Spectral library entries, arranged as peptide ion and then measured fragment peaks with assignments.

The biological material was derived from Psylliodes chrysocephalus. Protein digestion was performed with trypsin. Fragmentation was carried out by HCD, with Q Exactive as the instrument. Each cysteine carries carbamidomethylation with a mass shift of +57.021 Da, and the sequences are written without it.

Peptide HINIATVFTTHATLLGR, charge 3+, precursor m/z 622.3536
129.103 <7%>
136.076 <15%>
147.112 <6%>
173.129 <14%>
175.119 <9%> = y1
183.113 <6%>
185.128 <5%>
185.165 <7%>
199.179 <6%>
200.139 <22%>
201.123 <10%>
213.159 <4%>
223.155 <39%> = a2
228.135 <17%>
232.140 <5%> = y2
251.104 <13%>
251.149 <27%> = b2
253.092 <7%>
299.172 <9%> = internal NIA
324.130 <6%>
326.657 <11%>
347.183 <6%> = b3-H2O
360.195 <9%>
383.198 <9%>
384.229 <8%> = y7²⁺
417.709 <23%>
426.712 <8%>
472.256 <5%>
474.251 <8%>
501.278 <100%>
506.234 <13%>
524.246 <10%>
541.278 <4%> = b10-NH3²⁺
558.810 <6%> = y10²⁺
559.362 <12%> = y5
600.355 <6%>
609.827 <5%> = b11-NH3²⁺
616.305 <24%>
630.395 <21%> = y6
632.351 <6%> = b6-H2O
650.358 <4%> = b6
652.306 <26%>
694.392 <10%> = y13²⁺
715.373 <13%>
749.426 <5%> = b7
765.390 <15%>
767.453 <11%> = y7
807.955 <7%> = y15²⁺
826.923 <12%>
830.399 <29%>
834.410 <32%>
852.421 <16%>
868.497 <9%> = y8
901.438 <33%>
943.499 <5%>
945.515 <5%>
947.489 <5%>
969.550 <9%> = y9
1014.521 <5%>
1016.566 <9%>
1017.545 <7%>
1116.621 <13%> = y10
1151.569 <6%>
1215.675 <5%> = y11
Probability: 99%

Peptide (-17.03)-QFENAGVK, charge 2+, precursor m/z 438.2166
70.066 <44%>
72.081 <27%> = imm V
74.061 <3%>
84.045 <9%> = a1
84.081 <4%> = imm K-NH3
86.097 <37%>
102.055 <23%> = imm E
105.074 <1%>
120.081 <32%> = imm F
129.103 <11%> = y1-H2O
130.086 <13%> = y1-NH3
136.076 <2%>
147.113 <32%> = y1
157.134 <14%>
159.092 <2%>
169.134 <21%>
173.128 <1%>
175.120 <9%>
185.128 <5%>
186.089 <7%>
195.076 <2%>
197.128 <12%>
199.108 <1%>
199.180 <10%>
217.134 <24%>
226.081 <4%>
231.113 <93%> = a2
233.166 <4%>
243.109 <5%> = internal NAG
244.092 <2%>
245.128 <18%>
246.181 <6%> = y2
259.078 <1%>
259.108 <16%> = b2
288.203 <5%>
303.174 <49%>
305.127 <5%>
354.139 <3%>
358.209 <2%>
374.190 <1%> = y7-NH3²⁺
374.240 <16%> = y4
388.208 <100%>
397.747 <2%>
398.729 <2%>
401.287 <3%>
418.203 <12%>
429.744 <7%>
471.255 <6%> = y5-NH3
473.240 <10%>
488.281 <21%> = y5
502.198 <1%> = b4
531.289 <20%>
532.285 <5%>
573.226 <5%> = b5
582.289 <3%>
599.311 <10%> = y6-H2O
600.307 <9%>
617.326 <12%> = y6
628.379 <2%>
651.344 <2%>
678.357 <24%>
692.354 <5%>
763.400 <1%>
775.402 <7%>
Probability: 99%

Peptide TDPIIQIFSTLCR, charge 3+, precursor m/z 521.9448
120.071 <5%>
120.081 <100%> = imm F
129.066 <12%>
129.102 <4%>
135.704 <3%>
136.075 <12%>
145.095 <2%>
147.112 <5%>
155.117 <3%>
171.076 <19%>
175.119 <11%> = y1
183.149 <35%> = internal PI-CO
189.087 <18%> = a2
197.129 <5%>
200.140 <4%>
207.112 <4%> = internal FS-CO
211.144 <40%> = internal PI
217.081 <24%> = b2
227.104 <3%>
228.133 <3%>
235.107 <6%> = internal FS
242.149 <13%> = internal IQ
245.625 <3%>
305.112 <11%>
314.133 <10%> = b3
318.122 <4%> = y2-NH3
324.226 <15%> = internal PII
335.149 <16%> = y2
341.253 <3%>
352.014 <2%>
354.213 <3%>
355.234 <3%> = internal IIQ
399.223 <3%> = a4
415.232 <4%>
423.224 <3%>
427.217 <17%> = b4
448.236 <17%> = y3
452.286 <31%> = internal PIIQ
503.760 <3%> = y8-H2O²⁺
506.261 <2%>
540.300 <26%> = b5
549.283 <30%> = y4
557.326 <2%>
565.372 <19%> = internal PIIQI
600.288 <9%>
636.194 <4%>
636.312 <93%> = y5
638.308 <3%>
650.344 <3%> = b6-H2O
668.360 <25%> = b6
685.322 <3%>
765.380 <3%>
781.443 <12%> = b7
783.381 <60%> = y6
896.463 <16%> = y7
1024.520 <6%> = y8
1137.602 <4%> = y9
Probability: 99%

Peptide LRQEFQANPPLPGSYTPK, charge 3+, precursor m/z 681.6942
147.113 <6%> = y1
171.149 <8%>
183.149 <6%> = internal PL-CO
186.088 <5%> = internal AN
199.144 <4%>
201.123 <3%>
211.144 <6%> = internal PL
215.139 <3%>
226.155 <6%> = y2-H2O
244.165 <21%> = y2
249.123 <5%>
254.150 <4%>
308.196 <11%> = internal PPL
323.687 <8%>
337.683 <4%> = b5²⁺
345.212 <3%> = y3
346.196 <7%>
375.196 <15%> = y7²⁺
393.199 <5%> = b6-NH3²⁺
401.218 <6%>
401.714 <14%> = b6²⁺
428.720 <4%> = b7-NH3²⁺
437.235 <9%> = b7²⁺
463.229 <2%>
471.742 <7%>
480.263 <5%> = y9²⁺
485.247 <3%> = b8-H2O²⁺
485.744 <7%> = b8-NH3²⁺
488.214 <7%>
494.257 <8%> = b8²⁺
494.752 <6%>
506.223 <7%> = internal PGSYT
519.784 <6%> = y10-H2O²⁺
520.279 <6%> = y10-NH3²⁺
527.294 <12%> = b4
528.790 <100%> = y10²⁺
542.782 <5%> = b9²⁺
568.789 <12%>
591.304 <4%> = b10²⁺
652.327 <6%> = y6
674.363 <18%> = b5
676.353 <3%> = y13-H2O²⁺
716.362 <3%> = b13-NH3²⁺
747.379 <7%>
749.383 <58%> = y7
795.393 <3%>
802.418 <22%> = b6
813.423 <10%>
819.438 <2%>
827.392 <2%>
845.457 <9%> = a7
862.468 <8%> = y8
863.461 <5%>
873.458 <31%> = b7
883.924 <2%>
890.480 <9%>
941.496 <2%> = y9-H2O
942.477 <7%>
959.518 <60%> = y9
970.467 <6%> = b8-NH3
987.500 <82%> = b8
989.494 <5%>
1056.571 <53%> = y10
1170.605 <5%> = y11
Probability: 99%